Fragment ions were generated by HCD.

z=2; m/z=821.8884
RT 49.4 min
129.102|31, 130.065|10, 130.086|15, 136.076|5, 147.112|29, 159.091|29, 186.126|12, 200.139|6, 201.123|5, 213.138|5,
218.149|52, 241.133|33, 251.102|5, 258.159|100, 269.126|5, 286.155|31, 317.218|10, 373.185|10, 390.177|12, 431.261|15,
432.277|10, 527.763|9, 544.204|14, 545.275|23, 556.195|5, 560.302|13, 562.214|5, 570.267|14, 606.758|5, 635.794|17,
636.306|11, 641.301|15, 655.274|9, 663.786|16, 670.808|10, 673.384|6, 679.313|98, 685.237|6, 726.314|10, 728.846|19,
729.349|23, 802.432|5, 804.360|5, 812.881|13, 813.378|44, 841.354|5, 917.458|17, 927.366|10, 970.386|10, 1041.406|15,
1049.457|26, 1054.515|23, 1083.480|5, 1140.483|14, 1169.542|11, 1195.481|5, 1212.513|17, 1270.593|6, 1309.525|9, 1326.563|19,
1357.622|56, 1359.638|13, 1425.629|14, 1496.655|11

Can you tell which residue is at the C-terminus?
That is lysine (K).

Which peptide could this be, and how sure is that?
WVSTDHDEIENVAK
Confidence in the match: 0.99

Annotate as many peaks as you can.
129.102: y1-H2O, 130.086: y1-NH3, 147.112: y1, 159.091: immonium W, 200.139: y2-H2O, 201.123: y2-NH3, 218.149: y2, 258.159: a2, 286.155: b2, 317.218: y3, 373.185: b3, 431.261: y4, 527.763: y9++, 560.302: y5, 606.758: b10++, 635.794: y11++, 655.274: b11-NH3++, 663.786: b11++, 670.808: y12-NH3++, 673.384: y6, 679.313: y12++, 726.314: b6, 728.846: y13++, 729.349: y13++ M+1, 802.432: y7, 812.881: precursor-H2O++, 813.378: precursor-NH3++, 841.354: b7, 917.458: y8, 970.386: b8, 1054.515: y9, 1083.480: b9, 1169.542: y10, 1212.513: b10, 1270.593: y11, 1309.525: b11-NH3, 1326.563: b11, 1357.622: y12, 1425.629: b12, 1496.655: b13

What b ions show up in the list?
b2, b3, b6, b7, b8, b9, b10, b11, b12 and b13.

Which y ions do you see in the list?
y1, y2, y3, y4, y5, y6, y7, y8, y9, y10, y11, y12 and y13.

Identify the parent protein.
N-acylneuraminate cytidylyltransferase (CMAS, Q8NFW8), residues 89 to 102.

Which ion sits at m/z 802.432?
You are looking at y7 at m/z 802.432, which corresponds to the last 7 residues (EIENVAK), charge 1+.